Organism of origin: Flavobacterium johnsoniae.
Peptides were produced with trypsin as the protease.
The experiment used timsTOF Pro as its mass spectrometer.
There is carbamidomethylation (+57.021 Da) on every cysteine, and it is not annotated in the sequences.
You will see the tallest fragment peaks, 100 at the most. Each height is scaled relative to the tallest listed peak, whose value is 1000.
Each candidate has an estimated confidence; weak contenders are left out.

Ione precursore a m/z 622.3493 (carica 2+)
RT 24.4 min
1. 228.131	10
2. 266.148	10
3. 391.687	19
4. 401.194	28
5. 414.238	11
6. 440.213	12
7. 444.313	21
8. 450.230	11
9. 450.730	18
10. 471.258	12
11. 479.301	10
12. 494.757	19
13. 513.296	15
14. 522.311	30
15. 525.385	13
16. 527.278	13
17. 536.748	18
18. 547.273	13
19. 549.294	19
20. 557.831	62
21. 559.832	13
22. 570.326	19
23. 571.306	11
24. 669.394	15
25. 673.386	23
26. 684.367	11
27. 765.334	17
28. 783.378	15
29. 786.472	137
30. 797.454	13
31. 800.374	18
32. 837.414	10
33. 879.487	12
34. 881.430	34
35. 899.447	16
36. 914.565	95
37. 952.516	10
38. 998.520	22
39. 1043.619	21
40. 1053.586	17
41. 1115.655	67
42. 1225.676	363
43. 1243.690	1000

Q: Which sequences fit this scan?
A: EAEKLNDVVVK
Confidence: 99%
Close rivals: none

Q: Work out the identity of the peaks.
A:
444.313 y4
673.386 y6
786.472 y7
914.565 y8
1043.619 y9
522.311 y9^2+
557.831 y10^2+
571.306 b5
800.374 b7
899.447 b8
450.230 b8^2+
998.520 b9
549.294 b10^2+
513.296 y9-H2O^2+
440.213 b4-H2O
391.687 b7-H2O^2+
881.430 b8-H2O
1243.690 p
471.258 int KLND

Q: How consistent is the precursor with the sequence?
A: Calc. m/z 622.3483, error +1.7 ppm.

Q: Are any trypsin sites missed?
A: n = 1; after K4.